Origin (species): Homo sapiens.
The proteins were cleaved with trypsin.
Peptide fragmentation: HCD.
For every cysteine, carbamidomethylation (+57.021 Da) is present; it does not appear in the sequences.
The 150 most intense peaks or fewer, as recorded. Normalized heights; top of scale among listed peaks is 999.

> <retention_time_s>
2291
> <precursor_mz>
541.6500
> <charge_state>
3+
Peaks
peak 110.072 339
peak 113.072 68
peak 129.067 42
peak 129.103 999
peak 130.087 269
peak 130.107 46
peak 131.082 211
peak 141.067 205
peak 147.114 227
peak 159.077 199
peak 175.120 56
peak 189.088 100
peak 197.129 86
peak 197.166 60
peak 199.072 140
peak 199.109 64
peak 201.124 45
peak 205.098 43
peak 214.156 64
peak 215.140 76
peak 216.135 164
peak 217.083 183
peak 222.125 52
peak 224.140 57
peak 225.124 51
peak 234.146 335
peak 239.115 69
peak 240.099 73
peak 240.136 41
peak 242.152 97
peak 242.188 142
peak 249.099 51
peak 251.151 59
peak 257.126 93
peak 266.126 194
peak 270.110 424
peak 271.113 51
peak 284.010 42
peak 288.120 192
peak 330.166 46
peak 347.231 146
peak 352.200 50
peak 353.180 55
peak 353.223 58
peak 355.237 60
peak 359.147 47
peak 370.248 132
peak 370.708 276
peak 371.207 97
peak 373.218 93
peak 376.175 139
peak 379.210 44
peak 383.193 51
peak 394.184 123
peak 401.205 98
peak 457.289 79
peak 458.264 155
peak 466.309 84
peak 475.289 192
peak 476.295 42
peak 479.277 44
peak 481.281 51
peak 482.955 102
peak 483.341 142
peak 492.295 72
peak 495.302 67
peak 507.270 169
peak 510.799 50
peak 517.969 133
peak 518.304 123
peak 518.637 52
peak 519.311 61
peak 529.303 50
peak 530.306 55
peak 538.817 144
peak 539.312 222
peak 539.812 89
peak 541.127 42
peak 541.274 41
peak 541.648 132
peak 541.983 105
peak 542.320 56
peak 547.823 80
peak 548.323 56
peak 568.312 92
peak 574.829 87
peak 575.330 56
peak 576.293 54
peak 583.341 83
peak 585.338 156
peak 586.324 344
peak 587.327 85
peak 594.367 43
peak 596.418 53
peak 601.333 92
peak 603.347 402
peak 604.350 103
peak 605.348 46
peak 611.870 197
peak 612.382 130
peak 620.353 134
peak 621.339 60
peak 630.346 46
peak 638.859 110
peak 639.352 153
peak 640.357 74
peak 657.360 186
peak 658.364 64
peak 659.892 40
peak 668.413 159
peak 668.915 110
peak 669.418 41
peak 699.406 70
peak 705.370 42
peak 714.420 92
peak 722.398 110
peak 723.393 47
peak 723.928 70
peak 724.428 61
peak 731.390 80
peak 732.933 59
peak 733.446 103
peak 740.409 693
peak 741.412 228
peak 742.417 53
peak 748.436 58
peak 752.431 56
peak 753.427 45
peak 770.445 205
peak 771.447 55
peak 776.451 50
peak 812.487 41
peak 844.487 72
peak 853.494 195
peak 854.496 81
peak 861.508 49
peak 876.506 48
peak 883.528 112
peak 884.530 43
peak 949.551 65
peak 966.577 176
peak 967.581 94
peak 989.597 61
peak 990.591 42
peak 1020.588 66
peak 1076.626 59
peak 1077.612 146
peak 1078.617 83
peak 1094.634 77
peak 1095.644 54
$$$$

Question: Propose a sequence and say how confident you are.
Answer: ASELKQLIHQQLSK - 99%

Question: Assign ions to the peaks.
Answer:
imm(H) 110.072
y1-H2O 129.103
y1-NH3 130.087
y1-H2O isotope 130.107
a2 131.082
b2-H2O 141.067
y1 147.114
b2 159.077
SE-CO internal 189.088
SE-H2O internal 199.072
LS internal 201.124
QL-CO internal 214.156
y2-H2O 216.135
SE internal 217.083
y2 234.146
QL internal 242.152
LK internal 242.188
IH internal 251.151
QQ internal 257.126
HQ internal 266.126
b3-H2O 270.110
b3-H2O isotope 271.113
b3 288.120
SEL internal 330.166
y3 347.231
QLI internal 355.237
LKQ internal 370.248
y6(2+) 370.708
y6(2+) isotope 371.207
IHQ internal 379.210
b4-H2O 383.193
HQQ internal 394.184
b4 401.205
y4-NH3 458.264
y4 475.289
y4 isotope 476.295
QLIH internal 492.295
IHQQ internal 507.270
b9(2+) 510.799
y13(3+) 517.969
y13(3+) isotope 518.304
y13(3+) 2nd isotope 518.637
b5 529.303
y9-H2O(2+) 538.817
y9-NH3(2+) 539.312
y9-NH3(2+) isotope 539.812
precursor(3+) 541.648
precursor(3+) isotope 541.983
precursor(3+) 2nd isotope 542.320
y9(2+) 547.823
y9(2+) isotope 548.323
b10(2+) 574.829
b10(2+) isotope 575.330
y5-H2O 585.338
y5-NH3 586.324
y5-NH3 isotope 587.327
y5 603.347
y5 isotope 604.350
y5 2nd isotope 605.348
y10(2+) 611.870
b11-NH3(2+) 630.346
b11(2+) 638.859
b6-H2O 639.352
b6-H2O isotope 640.357
b6 657.360
b6 isotope 658.364
y11(2+) 668.413
y11(2+) isotope 668.915
y11(2+) 2nd isotope 669.418
y6-H2O 722.398
y12-H2O(2+) 723.928
y12-H2O(2+) isotope 724.428
y12(2+) 732.933
y6 740.409
y6 isotope 741.412
y6 2nd isotope 742.417
b7-H2O 752.431
b7 770.445
b7 isotope 771.447
y13(2+) 776.451
y7 853.494
y7 isotope 854.496
b8 883.528
b8 isotope 884.530
y8-NH3 949.551
y8 966.577
y8 isotope 967.581
b9 1020.588
y9-H2O 1076.626
y9-NH3 1077.612
y9-NH3 isotope 1078.617
y9 1094.634
y9 isotope 1095.644